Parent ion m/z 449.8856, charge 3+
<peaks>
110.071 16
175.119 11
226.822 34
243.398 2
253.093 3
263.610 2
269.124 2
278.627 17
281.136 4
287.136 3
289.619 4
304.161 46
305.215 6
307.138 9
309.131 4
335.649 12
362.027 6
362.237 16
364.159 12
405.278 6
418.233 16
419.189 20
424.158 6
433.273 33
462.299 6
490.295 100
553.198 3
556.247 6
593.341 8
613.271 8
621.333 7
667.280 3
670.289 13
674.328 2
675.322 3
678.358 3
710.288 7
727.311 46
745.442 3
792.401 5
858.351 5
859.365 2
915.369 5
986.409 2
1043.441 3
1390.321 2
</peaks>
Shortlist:
#1 (tmtpro)-GAGMGGGHDER (confidence 99%)
Formula: C47[13C]7H87N17[15N]2O19S
Error: +2.1 ppm
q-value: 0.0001
Protein's organism: Bdellovibrio bacteriovorus
Neutral mass: 1346.635 Da
Marked peaks: 175.119 -> y1, 304.161 -> y2, 419.189 -> y3, 556.247 -> y4, 278.627 -> y4++, 613.271 -> y5, 307.138 -> y5++, 670.289 -> y6, 335.649 -> y6++, 727.311 -> y7, 364.159 -> y7++, 858.351 -> y8, 915.369 -> y9, 986.409 -> y10, 362.237 -> b1, 433.273 -> b2, 490.295 -> b3, 621.333 -> b4, 678.358 -> b5, 792.401 -> b7, 287.136 -> y2-NH3, 710.288 -> y7-NH3, 405.278 -> a2, 462.299 -> a3, 593.341 -> a4, 253.093 -> int(HD), 309.131 -> int(GGGH), 110.071 -> H immonium, 305.215 -> intact tag

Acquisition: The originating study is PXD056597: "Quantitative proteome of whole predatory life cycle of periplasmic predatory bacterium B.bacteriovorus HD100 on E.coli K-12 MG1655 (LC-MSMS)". Sample origin: Bdellovibrio bacteriovorus HD100. Sample details: strain: HD100 and K-12 MG1655; material: cell pellet; genotype: wild type; medium: Ca/HEPES buffer. Peptides were generated by digestion with trypsin. For these measurements the instrument was Orbitrap Fusion Lumos.